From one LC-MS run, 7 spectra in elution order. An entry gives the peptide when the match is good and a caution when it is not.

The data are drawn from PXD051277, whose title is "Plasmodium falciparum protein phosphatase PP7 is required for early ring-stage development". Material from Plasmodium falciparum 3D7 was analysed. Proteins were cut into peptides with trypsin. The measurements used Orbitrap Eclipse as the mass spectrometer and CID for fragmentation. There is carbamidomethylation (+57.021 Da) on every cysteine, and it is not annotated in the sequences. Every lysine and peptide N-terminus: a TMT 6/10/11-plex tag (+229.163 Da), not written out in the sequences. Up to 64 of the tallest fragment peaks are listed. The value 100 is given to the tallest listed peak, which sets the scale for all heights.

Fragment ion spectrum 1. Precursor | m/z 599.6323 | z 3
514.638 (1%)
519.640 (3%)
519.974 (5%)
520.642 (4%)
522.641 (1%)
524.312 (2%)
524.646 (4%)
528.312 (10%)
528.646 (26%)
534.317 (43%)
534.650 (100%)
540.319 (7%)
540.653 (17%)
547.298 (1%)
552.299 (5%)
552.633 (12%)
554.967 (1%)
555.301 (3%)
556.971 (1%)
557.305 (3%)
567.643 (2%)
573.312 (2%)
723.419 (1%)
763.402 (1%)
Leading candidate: KTS[+79.9663]SSS[+79.9663]RQAAR
Match confidence: 0.10
Alternatives: KTSS[+79.9663]SS[+79.9663]RQAAR [0.10]; KTS[+79.9663]SS[+79.9663]SRQAAR [0.05]; KTSSS[+79.9663]S[+79.9663]RQAAR [0.05]
Precursor neutral mass: 1795.875 Da
Fragment ions for the leading candidate: nothing assigned

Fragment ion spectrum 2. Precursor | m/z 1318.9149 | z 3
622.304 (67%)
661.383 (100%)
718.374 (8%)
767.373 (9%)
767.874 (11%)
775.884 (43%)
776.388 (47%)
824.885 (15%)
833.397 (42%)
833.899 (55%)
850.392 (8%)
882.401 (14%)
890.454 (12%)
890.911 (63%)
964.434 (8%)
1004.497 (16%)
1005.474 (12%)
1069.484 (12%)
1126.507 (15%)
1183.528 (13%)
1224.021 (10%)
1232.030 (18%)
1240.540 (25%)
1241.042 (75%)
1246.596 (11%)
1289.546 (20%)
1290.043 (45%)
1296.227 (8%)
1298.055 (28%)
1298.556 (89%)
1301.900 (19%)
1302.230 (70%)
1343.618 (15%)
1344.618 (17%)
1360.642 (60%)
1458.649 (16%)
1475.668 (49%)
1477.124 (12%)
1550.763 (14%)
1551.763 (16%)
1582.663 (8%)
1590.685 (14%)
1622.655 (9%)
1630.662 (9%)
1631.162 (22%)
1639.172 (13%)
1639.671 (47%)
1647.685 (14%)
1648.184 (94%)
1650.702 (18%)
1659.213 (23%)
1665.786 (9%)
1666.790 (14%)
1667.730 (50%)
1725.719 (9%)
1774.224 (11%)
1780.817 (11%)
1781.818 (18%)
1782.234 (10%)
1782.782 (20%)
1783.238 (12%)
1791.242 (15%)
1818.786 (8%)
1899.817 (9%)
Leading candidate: YNDNNNKNDDDNNQNNDDNNQNNDGNNK
Match confidence: 0.99
Modified residues: only the fixed ones | Precursor error: -0.2 ppm | Cleavages seen: 15 of 27 | Precursor neutral mass: 3953.723 Da
Fragment ions:
661.383: y4
890.454: y6
1004.497: y7
1246.596: y9
1360.642: y10
1475.668: y11
1590.685: y12
1818.786: y14
622.304: b3
850.392: b5
964.434: b6
718.374: b8²⁺
1550.763: b9
775.884: b9²⁺
1665.786: b10
833.397: b10²⁺
1780.817: b11
890.911: b11²⁺
1240.540: b17²⁺
1298.055: b18²⁺
1647.685: b24²⁺
1343.618: y10-NH3
1458.649: y11-NH3
767.373: b9-NH3²⁺
824.885: b10-NH3²⁺
882.401: b11-NH3²⁺
1232.030: b17-NH3²⁺
1289.546: b18-NH3²⁺
1639.172: b24-NH3²⁺
767.874: b9-NH3²⁺ M+1
776.388: b9²⁺ M+1
833.899: b10²⁺ M+1
1290.043: b18-NH3²⁺ M+1
1344.618: y10-NH3 M+1
1551.763: b9 M+1
1639.671: b24-NH3²⁺ M+1
1666.790: b10 M+1
1781.818: b11 M+1

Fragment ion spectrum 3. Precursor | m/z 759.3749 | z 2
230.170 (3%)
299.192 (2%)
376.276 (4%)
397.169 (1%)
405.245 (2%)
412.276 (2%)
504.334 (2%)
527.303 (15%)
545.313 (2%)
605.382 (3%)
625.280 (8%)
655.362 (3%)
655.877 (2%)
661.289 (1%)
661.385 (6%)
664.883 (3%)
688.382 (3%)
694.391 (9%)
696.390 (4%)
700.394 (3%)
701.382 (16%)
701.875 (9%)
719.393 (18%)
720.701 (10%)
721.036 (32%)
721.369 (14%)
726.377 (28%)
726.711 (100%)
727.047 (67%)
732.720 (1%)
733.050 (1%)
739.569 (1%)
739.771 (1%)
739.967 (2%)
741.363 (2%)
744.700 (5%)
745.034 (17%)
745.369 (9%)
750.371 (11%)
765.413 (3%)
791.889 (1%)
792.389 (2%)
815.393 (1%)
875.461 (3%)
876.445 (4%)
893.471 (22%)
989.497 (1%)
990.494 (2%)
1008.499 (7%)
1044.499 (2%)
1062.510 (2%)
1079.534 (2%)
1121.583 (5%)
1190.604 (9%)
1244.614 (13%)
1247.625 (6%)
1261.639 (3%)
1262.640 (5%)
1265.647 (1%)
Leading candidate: S[+79.9663]IDQCTQK
Match confidence: 0.99
Modified residues: phosphorylation on S1 | Precursor error: -0.7 ppm | Cleavages seen: 7 of 7 | Precursor neutral mass: 1516.735 Da
Fragment ions:
376.276: y1
504.334: y2
605.382: y3
765.413: y4
893.471: y5
1008.499: y6
1121.583: y7
397.169: b1
625.280: b3
875.461: y5-H2O
876.445: y5-NH3
990.494: y6-H2O
412.276: b2-H3PO4
527.303: b3-H3PO4
655.362: b4-H3PO4
815.393: b5-H3PO4
1044.499: b7-H3PO4
750.371: parent-H2O²⁺
230.170: whole tag

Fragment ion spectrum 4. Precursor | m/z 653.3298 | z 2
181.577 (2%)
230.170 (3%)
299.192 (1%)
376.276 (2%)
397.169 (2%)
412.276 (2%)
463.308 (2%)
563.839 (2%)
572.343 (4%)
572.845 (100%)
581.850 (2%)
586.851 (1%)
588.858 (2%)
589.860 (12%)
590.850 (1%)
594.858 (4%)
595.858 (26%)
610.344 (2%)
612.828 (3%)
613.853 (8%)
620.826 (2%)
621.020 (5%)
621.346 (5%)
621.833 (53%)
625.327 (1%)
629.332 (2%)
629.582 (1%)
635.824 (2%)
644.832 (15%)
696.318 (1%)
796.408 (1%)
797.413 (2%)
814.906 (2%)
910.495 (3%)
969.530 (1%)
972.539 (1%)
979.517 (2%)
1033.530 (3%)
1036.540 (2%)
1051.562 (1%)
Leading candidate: S[+79.9663]LGEM[+15.9949]SK
Match confidence: 0.90
Modified residues: phosphorylation on S1 and oxidation on M5 | Precursor error: -0.2 ppm | Cleavages seen: 5 of 6 | Precursor neutral mass: 1304.645 Da
Fragment ions:
376.276: y1
463.308: y2
610.344: y3
796.408: y5
397.169: b1
696.318: b4
412.276: b2-H3PO4
230.170: whole tag

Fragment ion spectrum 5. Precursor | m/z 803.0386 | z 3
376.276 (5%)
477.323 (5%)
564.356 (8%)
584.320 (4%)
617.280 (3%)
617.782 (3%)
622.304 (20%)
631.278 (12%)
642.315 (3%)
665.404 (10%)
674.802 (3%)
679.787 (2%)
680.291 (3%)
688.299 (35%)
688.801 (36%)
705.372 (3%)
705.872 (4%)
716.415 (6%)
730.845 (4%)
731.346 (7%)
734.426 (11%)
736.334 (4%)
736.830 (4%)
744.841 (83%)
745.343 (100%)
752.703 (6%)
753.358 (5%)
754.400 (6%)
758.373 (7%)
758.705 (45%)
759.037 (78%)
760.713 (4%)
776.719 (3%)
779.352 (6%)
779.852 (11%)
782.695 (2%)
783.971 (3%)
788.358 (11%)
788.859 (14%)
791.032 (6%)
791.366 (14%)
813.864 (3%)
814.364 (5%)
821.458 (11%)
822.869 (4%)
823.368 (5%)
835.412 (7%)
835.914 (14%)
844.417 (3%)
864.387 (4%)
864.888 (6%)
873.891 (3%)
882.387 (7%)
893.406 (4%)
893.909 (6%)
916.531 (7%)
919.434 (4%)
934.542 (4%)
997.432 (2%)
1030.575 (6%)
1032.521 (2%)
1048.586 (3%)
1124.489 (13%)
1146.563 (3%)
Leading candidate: YNDMENQHNLSS[+79.9663]TSTK
Match confidence: 0.80
Alternatives: YNDMENQHNLS[+79.9663]STSTK [0.15]
Precursor neutral mass: 2406.094 Da
Fragment ions for the leading candidate:
376.276: y1
477.323: y2
564.356: y3
665.404: y4
919.434: y6
1032.521: y7
1146.563: y8
642.315: y9²⁺
893.406: y13²⁺
622.304: b3
882.387: b5
1124.489: b7
631.278: b8²⁺
688.299: b9²⁺
744.841: b10²⁺
788.358: b11²⁺
734.426: y5-H3PO4
821.458: y6-H3PO4
934.542: y7-H3PO4
1048.586: y8-H3PO4
844.417: y13-H3PO4²⁺
679.787: b9-NH3²⁺
736.334: b10-NH3²⁺
779.352: b11-H2O²⁺
779.852: b11-NH3²⁺
822.869: b12-H3PO4²⁺
680.291: b9-NH3²⁺ M+1
688.801: b9²⁺ M+1
736.830: b10-NH3²⁺ M+1
745.343: b10²⁺ M+1
788.859: b11²⁺ M+1
823.368: b12-H3PO4²⁺ M+1
893.909: y13²⁺ M+1

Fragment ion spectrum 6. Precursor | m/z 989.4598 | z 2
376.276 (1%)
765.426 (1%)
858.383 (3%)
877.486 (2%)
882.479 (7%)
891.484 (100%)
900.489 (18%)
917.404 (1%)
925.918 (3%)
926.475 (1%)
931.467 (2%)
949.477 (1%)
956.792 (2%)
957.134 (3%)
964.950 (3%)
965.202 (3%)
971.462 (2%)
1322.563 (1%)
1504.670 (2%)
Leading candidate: RYFS[+79.9663]NSEES[+79.9663]IK
Match confidence: 0.60
Alternatives: RYFSNS[+79.9663]EES[+79.9663]IK [0.30]
Precursor neutral mass: 1976.905 Da
Fragment ions for the leading candidate:
376.276: y1
1322.563: b8
765.426: b4-H3PO4
1504.670: b10-H3PO4

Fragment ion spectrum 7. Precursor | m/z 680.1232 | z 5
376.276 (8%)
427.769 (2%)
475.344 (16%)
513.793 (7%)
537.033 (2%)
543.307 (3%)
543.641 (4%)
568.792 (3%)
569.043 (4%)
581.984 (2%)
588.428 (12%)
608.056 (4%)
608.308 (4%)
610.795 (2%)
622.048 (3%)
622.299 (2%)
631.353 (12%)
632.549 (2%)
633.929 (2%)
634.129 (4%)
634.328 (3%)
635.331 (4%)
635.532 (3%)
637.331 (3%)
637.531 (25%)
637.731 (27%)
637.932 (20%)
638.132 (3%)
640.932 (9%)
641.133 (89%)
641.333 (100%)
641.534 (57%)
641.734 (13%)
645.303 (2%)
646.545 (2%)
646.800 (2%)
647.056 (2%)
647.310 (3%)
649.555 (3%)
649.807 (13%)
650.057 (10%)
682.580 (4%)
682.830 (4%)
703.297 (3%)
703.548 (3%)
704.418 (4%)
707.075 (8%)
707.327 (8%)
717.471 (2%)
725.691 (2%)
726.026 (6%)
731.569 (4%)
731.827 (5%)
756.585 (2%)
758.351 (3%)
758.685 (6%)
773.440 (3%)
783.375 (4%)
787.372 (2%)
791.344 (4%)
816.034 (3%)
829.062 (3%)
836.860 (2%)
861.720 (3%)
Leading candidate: VLFDS[+79.9663]S[+79.9663]SEREDDEKDGDHEIVK
Match confidence: 0.35
Alternatives: VLFDS[+79.9663]SS[+79.9663]EREDDEKDGDHEIVK [0.30]; VLFDSS[+79.9663]S[+79.9663]EREDDEKDGDHEIVK [0.20]
Precursor neutral mass: 3395.580 Da
Fragment ions for the leading candidate:
376.276: y1
475.344: y2
588.428: y3
717.471: y4
427.769: y5²⁺
513.793: y7²⁺
543.307: y10³⁺
704.418: b4
773.440: b5-H3PO4
543.641: y10³⁺ M+1